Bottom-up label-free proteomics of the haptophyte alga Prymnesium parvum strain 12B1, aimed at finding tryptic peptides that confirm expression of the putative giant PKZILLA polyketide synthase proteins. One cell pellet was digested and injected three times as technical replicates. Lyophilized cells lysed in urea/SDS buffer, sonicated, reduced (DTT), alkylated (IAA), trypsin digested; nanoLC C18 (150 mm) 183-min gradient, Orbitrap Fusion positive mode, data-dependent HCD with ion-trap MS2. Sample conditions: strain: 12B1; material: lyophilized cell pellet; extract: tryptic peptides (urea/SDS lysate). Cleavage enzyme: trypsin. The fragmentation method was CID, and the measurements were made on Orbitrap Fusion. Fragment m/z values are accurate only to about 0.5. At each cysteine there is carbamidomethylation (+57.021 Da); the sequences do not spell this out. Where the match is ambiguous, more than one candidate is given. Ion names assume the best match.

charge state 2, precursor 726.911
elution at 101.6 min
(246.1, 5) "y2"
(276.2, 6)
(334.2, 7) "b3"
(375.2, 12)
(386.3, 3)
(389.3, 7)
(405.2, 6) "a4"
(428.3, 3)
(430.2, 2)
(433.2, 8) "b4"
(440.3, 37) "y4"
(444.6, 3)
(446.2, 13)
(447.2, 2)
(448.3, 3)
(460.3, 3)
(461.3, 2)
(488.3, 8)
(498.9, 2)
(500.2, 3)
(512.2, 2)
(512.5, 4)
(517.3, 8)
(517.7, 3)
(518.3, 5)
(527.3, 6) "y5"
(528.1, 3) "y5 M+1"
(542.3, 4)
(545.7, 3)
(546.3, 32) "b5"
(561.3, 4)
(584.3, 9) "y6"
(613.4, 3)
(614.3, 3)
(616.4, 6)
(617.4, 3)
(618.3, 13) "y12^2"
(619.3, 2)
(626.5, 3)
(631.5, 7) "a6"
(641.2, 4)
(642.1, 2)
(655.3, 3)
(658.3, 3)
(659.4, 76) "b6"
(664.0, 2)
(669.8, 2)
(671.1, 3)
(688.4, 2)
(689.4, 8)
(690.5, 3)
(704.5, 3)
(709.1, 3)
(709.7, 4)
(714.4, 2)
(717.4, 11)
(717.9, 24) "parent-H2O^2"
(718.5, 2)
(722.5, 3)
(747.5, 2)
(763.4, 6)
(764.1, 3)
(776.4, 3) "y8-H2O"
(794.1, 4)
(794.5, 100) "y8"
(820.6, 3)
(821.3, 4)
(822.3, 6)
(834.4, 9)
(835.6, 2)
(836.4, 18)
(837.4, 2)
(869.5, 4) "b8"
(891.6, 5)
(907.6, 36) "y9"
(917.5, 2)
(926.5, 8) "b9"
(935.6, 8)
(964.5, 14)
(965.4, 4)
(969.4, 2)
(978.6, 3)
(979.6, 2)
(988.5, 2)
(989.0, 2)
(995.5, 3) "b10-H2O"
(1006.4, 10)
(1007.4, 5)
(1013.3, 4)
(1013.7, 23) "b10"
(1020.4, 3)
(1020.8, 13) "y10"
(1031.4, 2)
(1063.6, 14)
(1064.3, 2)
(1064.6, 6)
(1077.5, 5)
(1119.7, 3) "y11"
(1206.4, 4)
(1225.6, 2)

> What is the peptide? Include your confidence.
AFDVILPLGSPPAR
Conf.: very strong
Not ruled out: -

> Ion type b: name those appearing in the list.
b3, b4, b5, b6, b8, b9 and b10.

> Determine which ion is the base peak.
That peak, m/z 794.5, is y8: the last 8 residues (PLGSPPAR), charge 1+.

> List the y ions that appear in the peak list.
y2, y4, y5, y6, y8, y9, y10, y11 and y12.

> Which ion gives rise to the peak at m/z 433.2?
m/z 433.2 = b4; the first 4 residues (AFDV), charge 1+.